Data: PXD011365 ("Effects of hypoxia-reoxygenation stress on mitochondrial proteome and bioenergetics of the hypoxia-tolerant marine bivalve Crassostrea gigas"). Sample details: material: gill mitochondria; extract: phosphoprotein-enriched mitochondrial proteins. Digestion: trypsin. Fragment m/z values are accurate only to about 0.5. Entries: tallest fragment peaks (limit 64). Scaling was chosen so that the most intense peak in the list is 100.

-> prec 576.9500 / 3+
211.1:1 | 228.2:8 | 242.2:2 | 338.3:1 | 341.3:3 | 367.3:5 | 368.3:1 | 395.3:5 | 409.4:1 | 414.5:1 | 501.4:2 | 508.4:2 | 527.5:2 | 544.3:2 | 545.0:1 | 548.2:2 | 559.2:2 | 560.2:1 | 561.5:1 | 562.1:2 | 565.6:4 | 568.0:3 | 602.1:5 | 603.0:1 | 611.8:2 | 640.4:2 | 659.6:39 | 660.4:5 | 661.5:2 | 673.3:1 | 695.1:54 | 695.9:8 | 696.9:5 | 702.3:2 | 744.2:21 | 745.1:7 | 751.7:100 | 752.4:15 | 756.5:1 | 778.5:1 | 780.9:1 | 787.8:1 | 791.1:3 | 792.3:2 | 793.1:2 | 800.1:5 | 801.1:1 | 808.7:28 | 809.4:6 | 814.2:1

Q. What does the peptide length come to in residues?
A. Peptide length = 14 residues.

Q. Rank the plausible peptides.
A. INLADDFLAWEHER, 0.99

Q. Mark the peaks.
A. 228.2 [b2], 341.3 [b3], 602.1 [y9++], 659.6 [y10++], 695.1 [y11++], 751.7 [y12++], 808.7 [y13++]

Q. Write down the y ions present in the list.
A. y9, y10, y11, y12 and y13.

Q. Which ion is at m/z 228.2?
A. The signal at m/z 228.2 is annotated b2: the first 2 residues (IN), charge 1+.